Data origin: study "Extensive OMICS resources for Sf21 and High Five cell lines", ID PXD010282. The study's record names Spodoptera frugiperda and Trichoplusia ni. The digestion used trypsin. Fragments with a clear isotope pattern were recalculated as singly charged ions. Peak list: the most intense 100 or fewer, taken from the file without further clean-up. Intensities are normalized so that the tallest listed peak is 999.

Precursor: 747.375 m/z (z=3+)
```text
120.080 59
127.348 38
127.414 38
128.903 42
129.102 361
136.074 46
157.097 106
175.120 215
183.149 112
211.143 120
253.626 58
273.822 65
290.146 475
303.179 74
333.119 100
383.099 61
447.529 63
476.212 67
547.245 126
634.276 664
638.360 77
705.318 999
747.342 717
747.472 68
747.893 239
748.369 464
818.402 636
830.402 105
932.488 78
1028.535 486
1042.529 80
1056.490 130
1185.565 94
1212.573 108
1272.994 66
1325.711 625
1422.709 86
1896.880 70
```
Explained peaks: y1 +R at 175.120 | y2 +D at 290.146 | y4 +AD at 476.212 | y5 +A at 547.245 | y6 +S at 634.276 | y7 +A at 705.318 | y8 +I at 818.402 | y10 +PL at 1028.535 | y13 +PSL at 1325.711 | y19++ at 1042.529 | b2 +GV at 157.097 | b11 at 1212.573 | b13 +PL at 1422.709 | a2 at 129.102 | internal LP-CO at 183.149 | internal LP at 211.143 | internal NW[Dioxidation] at 333.119 | F immonium at 120.080
Potential peptides:
* GVNW[Dioxidation]AAFHPSLPLIASAADDR, fair
Measured neutral mass: 2239.103 Da